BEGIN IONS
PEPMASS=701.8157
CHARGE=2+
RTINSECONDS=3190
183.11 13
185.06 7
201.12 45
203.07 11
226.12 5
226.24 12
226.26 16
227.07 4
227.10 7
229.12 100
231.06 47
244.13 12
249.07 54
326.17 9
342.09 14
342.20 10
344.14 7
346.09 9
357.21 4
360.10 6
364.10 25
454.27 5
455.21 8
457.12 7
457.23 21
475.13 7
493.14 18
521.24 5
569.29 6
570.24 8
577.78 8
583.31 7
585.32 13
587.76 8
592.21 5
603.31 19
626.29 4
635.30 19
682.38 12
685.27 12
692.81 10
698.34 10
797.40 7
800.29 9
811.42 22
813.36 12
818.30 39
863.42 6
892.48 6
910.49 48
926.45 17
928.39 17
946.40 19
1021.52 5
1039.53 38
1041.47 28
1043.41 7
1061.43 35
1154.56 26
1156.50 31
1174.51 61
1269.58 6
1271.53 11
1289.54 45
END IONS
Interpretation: IDLDKPEVEDDD - confident, 99%
PTMs: none
Molecular formula: C58H91N13O27
Precursor error: +1.5 ppm
Share of listed intensity explained: 83%
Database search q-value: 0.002
Termini: one end was not made by the enzyme
Order taken from the database: none
Peak labels:
- a2, 201.12
- int(PE), 227.10
- b2, 229.12
- y2-H2O, 231.06
- int(DK), 244.13
- y2, 249.07
- int(PEV), 326.17
- int(EDD-H2O), 342.09
- b3, 342.20
- int(DLD), 344.14
- y3-H2O, 346.09
- int(LDK), 357.21
- int(EDD), 360.10
- y3, 364.10
- int(LDKP), 454.27
- int(PEVE), 455.21
- b4, 457.23
- y4-H2O, 475.13
- y4, 493.14
- int(PEVED), 570.24
- b10 2+, 577.78
- b5, 585.32
- y10 2+, 587.76
- y5, 592.21
- b11-H2O 2+, 626.29
- b11 2+, 635.30
- b6, 682.38
- int(PEVEDD), 685.27
- precursor-H2O 2+, 692.81
- y7-H2O, 800.29
- b7, 811.42
- y7, 818.30
- b8-H2O, 892.48
- b8, 910.49
- y8-H2O, 928.39
- y8, 946.40
- b9-H2O, 1021.52
- b9, 1039.53
- y9-H2O, 1043.41
- y9, 1061.43
- b10, 1154.56
- y10-H2O, 1156.50
- y10, 1174.51
- b11, 1269.58
- y11-H2O, 1271.53
- y11, 1289.54

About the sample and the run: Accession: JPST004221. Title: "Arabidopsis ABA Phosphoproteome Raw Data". Sample: Arabidopsis thaliana. Sample conditions: strain: Col-0; genotype: wild type; material: root; treatment: abscisic acid (ABA); dose: 50 µM; time: 0 min; extract: phosphopeptide enrichment (HAMMOC). The protease here was trypsin. Setup: Q Exactive, HCD.